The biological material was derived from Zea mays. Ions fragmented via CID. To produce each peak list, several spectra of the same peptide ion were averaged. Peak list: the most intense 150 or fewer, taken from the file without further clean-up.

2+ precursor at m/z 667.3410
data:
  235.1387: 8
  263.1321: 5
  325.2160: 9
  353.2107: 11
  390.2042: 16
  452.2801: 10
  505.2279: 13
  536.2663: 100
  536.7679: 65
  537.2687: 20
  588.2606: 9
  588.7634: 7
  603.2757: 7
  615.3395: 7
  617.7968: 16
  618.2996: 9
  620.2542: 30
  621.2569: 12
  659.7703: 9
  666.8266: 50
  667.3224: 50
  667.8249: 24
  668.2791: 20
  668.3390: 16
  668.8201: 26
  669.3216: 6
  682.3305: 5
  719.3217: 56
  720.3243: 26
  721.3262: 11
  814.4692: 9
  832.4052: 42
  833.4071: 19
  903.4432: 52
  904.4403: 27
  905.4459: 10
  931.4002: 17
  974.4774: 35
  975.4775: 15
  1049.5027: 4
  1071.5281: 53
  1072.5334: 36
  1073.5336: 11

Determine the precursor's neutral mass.
1332.667 Da, the result of (m/z minus 1.00728) times 2.

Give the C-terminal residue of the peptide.
Arginine (R)

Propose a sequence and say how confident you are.
VYPAALVDDGGTR (prob. 99%)

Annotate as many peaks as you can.
a2 (235.14), b2 (263.13), int. PAAL (353.21), y4 (390.20), int. PAALV (452.28), y5 (505.23), y11(2+) (536.27), y11(2+) iso1 (536.77), y11(2+) iso2 (537.27), b6 (615.34), y12(2+) (617.80), y12(2+) iso1 (618.30), y6 (620.25), y6 iso1 (621.26), parent(2+) (667.32), parent(2+) iso1 (667.82), y7 (719.32), y7 iso1 (720.32), y7 iso2 (721.33), y8 (832.41), y8 iso1 (833.41), y9 (903.44), y9 iso1 (904.44), y9 iso2 (905.45), y10 (974.48), y10 iso1 (975.48), y11 (1071.53), y11 iso1 (1072.53), y11 iso2 (1073.53)

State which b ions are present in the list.
b2 and b6.